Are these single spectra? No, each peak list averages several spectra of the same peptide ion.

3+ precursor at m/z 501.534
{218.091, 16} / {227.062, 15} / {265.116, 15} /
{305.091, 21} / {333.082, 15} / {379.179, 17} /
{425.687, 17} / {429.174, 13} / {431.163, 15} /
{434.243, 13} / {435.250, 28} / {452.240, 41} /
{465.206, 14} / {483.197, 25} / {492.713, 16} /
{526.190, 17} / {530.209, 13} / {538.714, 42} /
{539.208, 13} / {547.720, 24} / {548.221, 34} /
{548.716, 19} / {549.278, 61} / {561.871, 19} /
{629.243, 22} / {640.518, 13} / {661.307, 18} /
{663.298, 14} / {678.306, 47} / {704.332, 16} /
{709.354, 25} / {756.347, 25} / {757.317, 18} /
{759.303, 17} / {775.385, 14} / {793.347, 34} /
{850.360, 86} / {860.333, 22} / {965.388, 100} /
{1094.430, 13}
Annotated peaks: y3 434.243; y4 549.278; y5 678.306; y6 793.347; y7 850.360; y7^2 425.687; y8 965.388; y8^2 483.197; y9 1094.430; y9^2 547.720; y10^2 629.243; y5-NH3 661.307; y9-H2O^2 538.714; y9-NH3^2 539.208; a2 218.091
Putative IDs:
- NMYEDGDEDMKR	99%
Modifications: none; Chemical formula: C59H91N17O25S2; Calculated mass: 1501.5813 Da; Matched intensity: 53%; Bonds covered: 8 of 11

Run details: The material is from Zea mays. Fragmented using CID.